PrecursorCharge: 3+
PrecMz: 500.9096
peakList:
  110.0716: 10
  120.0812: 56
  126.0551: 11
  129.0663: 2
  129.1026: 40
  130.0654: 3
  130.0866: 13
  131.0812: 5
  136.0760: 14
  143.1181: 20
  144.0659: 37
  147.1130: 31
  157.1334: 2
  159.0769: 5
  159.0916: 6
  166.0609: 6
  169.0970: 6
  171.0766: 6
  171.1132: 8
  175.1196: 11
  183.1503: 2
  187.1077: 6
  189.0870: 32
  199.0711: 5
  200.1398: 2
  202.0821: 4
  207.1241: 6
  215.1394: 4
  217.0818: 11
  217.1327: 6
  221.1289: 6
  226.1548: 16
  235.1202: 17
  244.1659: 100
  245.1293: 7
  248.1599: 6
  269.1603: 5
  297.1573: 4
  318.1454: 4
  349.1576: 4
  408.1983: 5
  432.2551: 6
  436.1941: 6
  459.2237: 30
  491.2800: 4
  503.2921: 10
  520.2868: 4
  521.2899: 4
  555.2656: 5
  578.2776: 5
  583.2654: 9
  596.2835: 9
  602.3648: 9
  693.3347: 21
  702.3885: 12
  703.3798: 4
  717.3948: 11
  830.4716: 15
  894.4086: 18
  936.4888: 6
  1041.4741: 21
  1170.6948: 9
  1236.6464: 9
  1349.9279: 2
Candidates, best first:
#1 DTFSNPHPFVDPK (very high)
Formula: C69H97N17O21
Mass error: +1.6 ppm
Matched intensity: 50%
Residues the ladder does not order: F3-N5, P6-H7, P8-D11
What each peak is: y2 at 244.17; Imm-F at 120.08; y1-18 at 129.10; a2 at 189.09; y1 at 147.11; PFVD internal at 459.22; y12^2+ at 693.33; y2-18 at 226.15; y1-17 at 130.09; y6 at 702.39; b2 at 217.08; Imm-H at 110.07; SNPH internal at 436.19; y8 at 936.49; b2-18 at 199.07

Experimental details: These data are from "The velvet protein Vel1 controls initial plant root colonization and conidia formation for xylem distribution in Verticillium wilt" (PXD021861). Organism of origin: Verticillium dahliae JR2. Conditions of this sample: strain: JR2; material: mycelium; medium: potato dextrose medium; time: 72 h growth; extract: GFP-Trap affinity pull-down. Protease used: trypsin. MS used: Q Exactive HF. These are deconvoluted peaks, so an ion of higher charge, the precursor included, can appear at its 1+ m/z.